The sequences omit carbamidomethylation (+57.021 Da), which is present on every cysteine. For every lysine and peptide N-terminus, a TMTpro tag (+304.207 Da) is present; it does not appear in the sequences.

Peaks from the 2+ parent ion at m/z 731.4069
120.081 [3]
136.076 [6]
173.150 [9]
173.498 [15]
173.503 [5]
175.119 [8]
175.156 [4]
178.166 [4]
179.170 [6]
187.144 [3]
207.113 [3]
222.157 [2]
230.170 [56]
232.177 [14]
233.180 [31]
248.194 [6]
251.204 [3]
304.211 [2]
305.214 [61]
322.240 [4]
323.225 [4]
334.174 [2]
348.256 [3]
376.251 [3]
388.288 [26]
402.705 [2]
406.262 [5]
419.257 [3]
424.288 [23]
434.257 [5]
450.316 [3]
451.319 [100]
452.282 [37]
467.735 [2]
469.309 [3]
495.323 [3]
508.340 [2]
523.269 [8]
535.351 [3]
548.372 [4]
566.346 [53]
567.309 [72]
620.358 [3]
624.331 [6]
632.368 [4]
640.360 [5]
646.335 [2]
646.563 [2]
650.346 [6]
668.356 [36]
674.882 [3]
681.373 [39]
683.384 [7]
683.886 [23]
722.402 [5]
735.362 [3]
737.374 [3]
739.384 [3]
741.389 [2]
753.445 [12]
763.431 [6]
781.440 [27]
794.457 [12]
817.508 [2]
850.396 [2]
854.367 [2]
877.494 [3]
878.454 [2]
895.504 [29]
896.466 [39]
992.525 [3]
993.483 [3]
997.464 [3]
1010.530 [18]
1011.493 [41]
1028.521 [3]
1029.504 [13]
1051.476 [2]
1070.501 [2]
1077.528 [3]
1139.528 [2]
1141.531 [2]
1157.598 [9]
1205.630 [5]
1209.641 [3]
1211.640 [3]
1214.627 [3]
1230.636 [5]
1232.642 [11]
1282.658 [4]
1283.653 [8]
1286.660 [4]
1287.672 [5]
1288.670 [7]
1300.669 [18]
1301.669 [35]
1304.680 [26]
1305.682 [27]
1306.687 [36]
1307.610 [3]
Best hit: FDTIDDK
Estimated probability: 99%
Mods: only the fixed ones
Chemical formula: C53[13C]14H106N10[15N]4O21
Calculated mass: 1460.8008 Da
Error: -1.1 ppm
Cleavages seen: 6 of 6
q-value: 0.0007
Protein match: Signal recognition particle receptor subunit alpha (Srpra, Q3KRC3)
Position in protein: 588-594
Species: Rattus norvegicus
Observed mass: 1460.799 Da
Residues the ladder does not order: none
Matched peaks: 451.32 y1, 567.31 b2, 305.21 whole tag, 566.35 y2, 1011.49 b6, 681.37 y3, 896.47 b5, 452.28 b1, 668.36 b3, 895.50 y5, 781.44 b4, 424.29 a1, 1010.53 y6, 794.46 y4, 753.45 a4, 650.35 b3-H2O, 763.43 b4-H2O, 722.40 parent-H2O(2+), 640.36 a3, 120.08 imm F, 993.48 b6-H2O, 992.53 y6-H2O, 877.49 y5-H2O, 878.45 b5-H2O

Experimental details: The sample material stems from Rattus norvegicus. Sample conditions: material: whole brain. Peptides were generated by digestion with trypsin. Fragmentation: HCD; instrument: Orbitrap Fusion.